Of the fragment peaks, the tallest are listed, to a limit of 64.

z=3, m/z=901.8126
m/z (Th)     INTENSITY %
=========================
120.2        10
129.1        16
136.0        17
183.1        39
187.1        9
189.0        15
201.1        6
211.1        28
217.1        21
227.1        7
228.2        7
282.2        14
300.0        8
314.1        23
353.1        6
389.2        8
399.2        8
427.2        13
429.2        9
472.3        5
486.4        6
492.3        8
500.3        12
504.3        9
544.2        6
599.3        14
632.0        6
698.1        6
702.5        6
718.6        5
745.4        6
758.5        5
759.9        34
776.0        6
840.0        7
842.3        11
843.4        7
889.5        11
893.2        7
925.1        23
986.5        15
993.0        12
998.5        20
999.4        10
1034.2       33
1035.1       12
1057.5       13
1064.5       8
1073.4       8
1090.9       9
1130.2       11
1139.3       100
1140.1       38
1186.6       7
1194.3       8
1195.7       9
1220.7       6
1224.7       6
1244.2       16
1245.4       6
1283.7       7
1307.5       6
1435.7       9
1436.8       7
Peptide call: SEPLPLAFAVQDGASYAGAILKDELK
Estimated confidence: 0.99
Could also be: n/a
PTMs: none
Cleavages seen: 17 of 25
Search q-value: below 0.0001
Neutral mass: 2702.416 Da
Order not fixed by the main ion series: S1-E2, G13-S15, G18-I20, L21-K22, E24-K26
Peak identities: 120.2 is Imm-F, 129.1 is y1-H2O, 136.0 is Imm-Y, 189.0 is a2, 217.1 is b2, 314.1 is b3, 389.2 is y3, 399.2 is a4, 427.2 is b4, 486.4 is y4-H2O, 504.3 is y4, 718.6 is y14(2+), 745.4 is y6, 759.9 is y22(3+), 776.0 is y15(2+), 840.0 is y16(2+), 889.5 is y17(2+), 925.1 is y18(2+), 986.5 is y9, 998.5 is y19(2+), 1034.2 is y20(2+), 1057.5 is y10, 1090.9 is y21(2+), 1130.2 is y22-H2O(2+), 1139.3 is y22(2+), 1186.6 is y23-H2O(2+), 1195.7 is y23(2+), 1220.7 is y11, 1244.2 is y24(2+), 1435.7 is y14, 1436.8 is y14 isotope

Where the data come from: For digestion, trypsin was used. MS instrument: Orbitrap Fusion | fragmentation: HCD. Expect fragment mass errors of up to 0.5 m/z.